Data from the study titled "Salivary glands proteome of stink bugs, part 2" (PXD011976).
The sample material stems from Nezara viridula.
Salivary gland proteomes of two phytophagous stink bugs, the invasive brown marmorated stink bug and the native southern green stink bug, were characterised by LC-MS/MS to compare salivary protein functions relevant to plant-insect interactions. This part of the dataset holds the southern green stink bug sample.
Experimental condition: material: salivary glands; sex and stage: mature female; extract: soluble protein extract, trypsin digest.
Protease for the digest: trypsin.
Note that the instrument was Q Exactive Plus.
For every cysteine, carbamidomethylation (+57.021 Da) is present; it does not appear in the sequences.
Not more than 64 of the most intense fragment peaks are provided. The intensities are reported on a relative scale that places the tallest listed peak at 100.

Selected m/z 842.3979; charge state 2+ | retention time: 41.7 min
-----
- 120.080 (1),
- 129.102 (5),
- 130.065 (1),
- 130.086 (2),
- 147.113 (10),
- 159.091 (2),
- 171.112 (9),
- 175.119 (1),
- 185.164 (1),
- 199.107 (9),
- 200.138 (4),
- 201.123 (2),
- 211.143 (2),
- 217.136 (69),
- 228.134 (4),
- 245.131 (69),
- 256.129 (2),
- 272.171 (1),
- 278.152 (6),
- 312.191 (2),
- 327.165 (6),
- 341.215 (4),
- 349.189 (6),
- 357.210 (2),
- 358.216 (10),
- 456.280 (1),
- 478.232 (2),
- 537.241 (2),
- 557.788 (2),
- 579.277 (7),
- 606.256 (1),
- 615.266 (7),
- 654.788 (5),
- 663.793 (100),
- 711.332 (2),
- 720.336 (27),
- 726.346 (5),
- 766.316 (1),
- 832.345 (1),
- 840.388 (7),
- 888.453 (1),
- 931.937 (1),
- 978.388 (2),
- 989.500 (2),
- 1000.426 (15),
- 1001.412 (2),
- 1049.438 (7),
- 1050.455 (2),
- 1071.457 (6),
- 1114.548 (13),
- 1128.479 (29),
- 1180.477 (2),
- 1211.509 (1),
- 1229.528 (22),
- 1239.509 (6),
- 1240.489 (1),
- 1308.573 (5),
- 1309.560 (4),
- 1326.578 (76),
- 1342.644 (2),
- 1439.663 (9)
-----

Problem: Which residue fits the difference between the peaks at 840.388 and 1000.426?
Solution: Peak-to-peak difference 160.038; matches cysteine (C) with carbamidomethylation, residue mass 160.031.

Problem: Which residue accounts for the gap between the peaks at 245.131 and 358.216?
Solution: The gap equals 113.085 and corresponds to leucine or isoleucine (L/I), which has a residue mass of 113.084.

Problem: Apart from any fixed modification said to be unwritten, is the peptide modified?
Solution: No modification to report.

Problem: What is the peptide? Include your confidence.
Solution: MILPTGACNFTEAMK
Confidence: near certain, 99%

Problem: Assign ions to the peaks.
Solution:
y1 +K 147.113
y2 +M 278.152
y3 +A 349.189
y4 +E 478.232
y5 +T 579.277
y6 +F 726.346
y7 +N 840.388
y8 +C 1000.426
y9 +A 1071.457
y10 +G 1128.479
y11 +T 1229.528
y11^2+ 615.266
y12 +P 1326.578
y12^2+ 663.793
y13 +L 1439.663
y13^2+ 720.336
b2 +MI 245.131
b3 +L 358.216
y1-H2O 129.102
y1-NH3 130.086
y11-H2O 1211.509
y11-H2O^2+ 606.256
y12-H2O 1308.573
y12-NH3 1309.560
y12-H2O^2+ 654.788
y13-H2O^2+ 711.332
a2 217.136
internal PT-CO 171.112
internal PT 199.107
internal LP 211.143
internal PTG 256.129
internal LPT 312.191
internal PTGA 327.165
Imm-F 120.080

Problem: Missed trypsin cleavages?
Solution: None were missed.

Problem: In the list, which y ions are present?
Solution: y1, y2, y3, y4, y5, y6, y7, y8, y9, y10, y11, y12 and y13.

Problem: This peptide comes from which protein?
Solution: Enolase (NEZAVI_LOCUS12831, A0A9P0HMG5), residues 186 to 200.